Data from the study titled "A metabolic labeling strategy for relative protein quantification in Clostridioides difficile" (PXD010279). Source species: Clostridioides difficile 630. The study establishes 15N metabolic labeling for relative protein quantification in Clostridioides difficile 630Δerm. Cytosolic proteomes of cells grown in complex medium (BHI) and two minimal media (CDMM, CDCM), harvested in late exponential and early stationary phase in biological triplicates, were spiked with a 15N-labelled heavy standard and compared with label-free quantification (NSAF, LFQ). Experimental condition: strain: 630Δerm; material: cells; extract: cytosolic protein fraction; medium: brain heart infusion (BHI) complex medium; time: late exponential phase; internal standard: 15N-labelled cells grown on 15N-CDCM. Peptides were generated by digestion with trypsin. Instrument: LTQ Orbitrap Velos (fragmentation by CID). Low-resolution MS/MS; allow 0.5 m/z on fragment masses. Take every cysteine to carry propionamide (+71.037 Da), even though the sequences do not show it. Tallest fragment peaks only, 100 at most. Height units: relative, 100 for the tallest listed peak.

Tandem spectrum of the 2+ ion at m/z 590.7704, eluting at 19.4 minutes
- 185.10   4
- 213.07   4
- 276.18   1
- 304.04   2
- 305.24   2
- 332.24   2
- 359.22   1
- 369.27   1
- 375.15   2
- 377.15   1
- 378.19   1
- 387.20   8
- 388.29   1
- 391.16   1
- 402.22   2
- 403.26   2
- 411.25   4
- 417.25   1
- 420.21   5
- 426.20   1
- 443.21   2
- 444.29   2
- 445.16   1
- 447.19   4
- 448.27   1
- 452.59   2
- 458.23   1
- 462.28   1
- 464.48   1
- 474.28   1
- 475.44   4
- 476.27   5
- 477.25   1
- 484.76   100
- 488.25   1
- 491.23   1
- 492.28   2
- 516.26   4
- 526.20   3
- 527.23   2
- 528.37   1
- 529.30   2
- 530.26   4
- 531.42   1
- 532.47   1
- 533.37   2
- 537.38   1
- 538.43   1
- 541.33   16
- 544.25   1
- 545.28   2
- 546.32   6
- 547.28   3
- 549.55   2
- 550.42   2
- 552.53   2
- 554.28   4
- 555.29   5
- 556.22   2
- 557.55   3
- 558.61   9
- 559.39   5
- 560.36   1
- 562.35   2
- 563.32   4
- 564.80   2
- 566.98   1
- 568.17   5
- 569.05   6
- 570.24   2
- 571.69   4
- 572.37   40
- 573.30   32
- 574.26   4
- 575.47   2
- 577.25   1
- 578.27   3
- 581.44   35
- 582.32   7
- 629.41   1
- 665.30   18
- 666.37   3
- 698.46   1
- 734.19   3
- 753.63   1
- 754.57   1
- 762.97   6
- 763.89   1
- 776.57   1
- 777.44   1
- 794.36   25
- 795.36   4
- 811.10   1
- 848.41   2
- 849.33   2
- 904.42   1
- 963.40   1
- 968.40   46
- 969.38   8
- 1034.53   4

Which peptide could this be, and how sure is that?
VLCEAM(ox)DNAK
Match confidence: confident, 99%
Other contenders: -

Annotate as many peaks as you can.
- y8(2+), 484.76
- y8, 968.40
- precursor-H2O(2+), 581.44
- y7, 794.36
- y6, 665.30
- y9(2+), 541.33
- b3, 387.20
- y8 isotope, 969.38
- b2, 213.07
- a2, 185.10
- y4, 447.19
- y7 isotope, 795.36
- b9, 1034.53
- b4, 516.26
- b6, 734.19
- y6 isotope, 666.37
- y3, 332.24
- b3 isotope, 388.29
- y4 isotope, 448.27

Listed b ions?
b2, b3, b4, b6 and b9.